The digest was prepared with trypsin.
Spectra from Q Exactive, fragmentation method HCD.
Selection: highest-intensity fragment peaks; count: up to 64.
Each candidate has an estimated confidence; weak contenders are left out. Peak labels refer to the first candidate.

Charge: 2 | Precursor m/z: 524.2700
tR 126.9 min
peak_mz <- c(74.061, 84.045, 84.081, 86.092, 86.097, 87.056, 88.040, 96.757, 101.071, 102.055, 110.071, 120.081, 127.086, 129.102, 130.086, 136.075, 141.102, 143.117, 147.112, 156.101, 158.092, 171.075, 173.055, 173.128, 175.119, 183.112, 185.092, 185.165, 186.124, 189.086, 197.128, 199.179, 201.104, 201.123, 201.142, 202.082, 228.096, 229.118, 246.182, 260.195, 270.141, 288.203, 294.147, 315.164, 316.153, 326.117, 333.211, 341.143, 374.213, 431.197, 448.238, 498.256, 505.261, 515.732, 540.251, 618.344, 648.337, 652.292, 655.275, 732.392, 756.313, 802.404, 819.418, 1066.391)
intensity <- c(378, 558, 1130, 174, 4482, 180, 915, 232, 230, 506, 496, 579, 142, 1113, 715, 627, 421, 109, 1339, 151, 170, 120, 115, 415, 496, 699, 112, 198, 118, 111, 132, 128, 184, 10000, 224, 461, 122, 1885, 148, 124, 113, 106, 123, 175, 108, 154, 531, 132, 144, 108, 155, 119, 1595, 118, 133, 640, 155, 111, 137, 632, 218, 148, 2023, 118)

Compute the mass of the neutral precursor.
1046.525 Da, the result of (m/z minus 1.00728) times 2.

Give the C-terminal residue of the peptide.
Residue: lysine (K).

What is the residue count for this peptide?
The peptide is 10 residues long.

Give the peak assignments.
147.112 y1, 246.182 y2, 333.211 y3, 448.238 y4, 505.261 y5, 618.344 y6, 732.392 y7, 819.418 y8, 229.118 b2, 316.153 b3, 129.102 y1-H2O, 130.086 y1-NH3, 88.040 a1, 201.123 a2, 173.055 int. GD, 202.082 int. SN, 315.164 int. LSN, 84.081 Imm-K-NH3, 86.097 Imm-L/I, 87.056 Imm-N

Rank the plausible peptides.
DLSNIGDSVK
Match probability: 0.99

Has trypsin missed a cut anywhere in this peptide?
Count: 0.

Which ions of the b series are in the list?
b2 and b3.